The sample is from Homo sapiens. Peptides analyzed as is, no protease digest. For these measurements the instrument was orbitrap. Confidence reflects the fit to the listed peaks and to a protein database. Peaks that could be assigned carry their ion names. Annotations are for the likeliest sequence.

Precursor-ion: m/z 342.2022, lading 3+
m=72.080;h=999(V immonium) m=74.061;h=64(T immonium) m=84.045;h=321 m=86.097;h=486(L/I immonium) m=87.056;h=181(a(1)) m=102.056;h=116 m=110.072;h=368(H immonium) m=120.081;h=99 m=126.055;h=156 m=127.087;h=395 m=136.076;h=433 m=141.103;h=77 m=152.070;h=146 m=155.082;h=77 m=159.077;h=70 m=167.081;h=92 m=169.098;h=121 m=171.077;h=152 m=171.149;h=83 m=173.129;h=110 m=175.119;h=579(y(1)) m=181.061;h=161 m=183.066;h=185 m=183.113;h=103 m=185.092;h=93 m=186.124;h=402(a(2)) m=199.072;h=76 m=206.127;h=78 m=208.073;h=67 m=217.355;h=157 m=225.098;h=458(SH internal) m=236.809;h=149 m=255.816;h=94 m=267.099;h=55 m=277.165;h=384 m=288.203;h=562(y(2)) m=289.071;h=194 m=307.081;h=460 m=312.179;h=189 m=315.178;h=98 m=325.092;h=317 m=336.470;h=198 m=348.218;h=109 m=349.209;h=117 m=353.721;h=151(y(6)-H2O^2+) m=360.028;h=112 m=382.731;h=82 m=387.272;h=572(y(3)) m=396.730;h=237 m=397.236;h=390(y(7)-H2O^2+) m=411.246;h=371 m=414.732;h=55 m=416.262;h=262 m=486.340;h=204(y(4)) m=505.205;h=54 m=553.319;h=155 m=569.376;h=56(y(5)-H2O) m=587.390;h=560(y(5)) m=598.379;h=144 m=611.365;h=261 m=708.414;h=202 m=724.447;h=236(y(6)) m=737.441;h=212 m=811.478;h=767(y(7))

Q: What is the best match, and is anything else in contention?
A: NVSHTVVLR
Probability correct: 99%

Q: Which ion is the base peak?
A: The peak at m/z 72.080 is the ion V immonium, which here means the immonium ion of valine.

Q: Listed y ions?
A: y1, y2, y3, y4, y5, y6 and y7.

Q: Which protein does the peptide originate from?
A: Translocon-associated protein subunit beta (SSR2, P43308), residues 88 to 96.

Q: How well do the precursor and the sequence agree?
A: The theoretical m/z is 342.2015, which gives an error of +2.2 ppm.